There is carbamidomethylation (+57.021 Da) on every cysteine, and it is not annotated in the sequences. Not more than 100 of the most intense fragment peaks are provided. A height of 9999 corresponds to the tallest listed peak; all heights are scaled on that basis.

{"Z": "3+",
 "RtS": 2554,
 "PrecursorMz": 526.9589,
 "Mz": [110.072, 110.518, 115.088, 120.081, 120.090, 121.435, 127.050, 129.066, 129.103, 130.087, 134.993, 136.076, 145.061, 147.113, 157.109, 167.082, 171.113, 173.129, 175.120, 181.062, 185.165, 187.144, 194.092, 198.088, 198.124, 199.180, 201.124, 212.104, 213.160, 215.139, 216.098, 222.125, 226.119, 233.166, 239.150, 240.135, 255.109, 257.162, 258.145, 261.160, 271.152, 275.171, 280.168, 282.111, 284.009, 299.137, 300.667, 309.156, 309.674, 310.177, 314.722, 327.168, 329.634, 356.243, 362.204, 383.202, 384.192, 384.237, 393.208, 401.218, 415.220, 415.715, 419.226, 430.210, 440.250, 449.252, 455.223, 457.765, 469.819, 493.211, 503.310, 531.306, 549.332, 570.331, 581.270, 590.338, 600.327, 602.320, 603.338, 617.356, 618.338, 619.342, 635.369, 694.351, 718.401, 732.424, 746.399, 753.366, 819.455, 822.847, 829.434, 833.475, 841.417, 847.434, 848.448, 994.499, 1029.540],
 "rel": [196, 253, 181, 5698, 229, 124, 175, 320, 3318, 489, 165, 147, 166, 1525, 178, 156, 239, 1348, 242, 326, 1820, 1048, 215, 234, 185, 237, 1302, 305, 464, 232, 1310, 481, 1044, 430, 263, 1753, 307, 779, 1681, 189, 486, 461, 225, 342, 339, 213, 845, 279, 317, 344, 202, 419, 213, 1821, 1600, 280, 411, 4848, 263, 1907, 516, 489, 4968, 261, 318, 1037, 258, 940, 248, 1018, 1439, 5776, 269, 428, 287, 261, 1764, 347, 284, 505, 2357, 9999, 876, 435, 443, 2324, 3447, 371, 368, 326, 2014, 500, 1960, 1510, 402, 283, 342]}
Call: RNLFSQTLSLGSQK (confident)
Mods: none
Chemical formula: C68H115N21O22
Calculated monoisotopic mass: 1577.8526 Da
Source protein: NAD-dependent protein deacetylase sirtuin-2 (SIRT2, Q8IXJ6)
Protein positions: 42-55
Organism: Homo sapiens
Interpreted peaks: y1 (147.11) | y2 (275.17) | y3 (362.20) | y4 (419.23) | y6 (619.34) | y6^2+ (310.18) | y7 (732.42) | y8 (833.48) | b2 (271.15) | b3 (384.24) | b4 (531.31) | b5 (618.34) | b5^2+ (309.67) | b6 (746.40) | y1-18 (129.10) | y1-17 (130.09) | y2-18 (257.16) | y2-17 (258.15) | y4-18 (401.22) | y6-17 (602.32) | b5-18 (600.33) | b5-18^2+ (300.67) | b7-18 (829.43) | b7-18^2+ (415.22) | b7-17^2+ (415.72) | a3 (356.24) | a4 (503.31) | a6 (718.40) | GS-18 internal (127.05) | GS internal (145.06) | LG internal (171.11) | LS-28 internal (173.13) | TL-28 internal (187.14) | SQ-18 internal (198.09) | LS internal (201.12) | TL internal (215.14) | SQ internal (216.10) | LF-28 internal (233.17) | LF internal (261.16) | imm(F) (120.08)

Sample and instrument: The sample originates from Homo sapiens. Precursors were fragmented using HCD.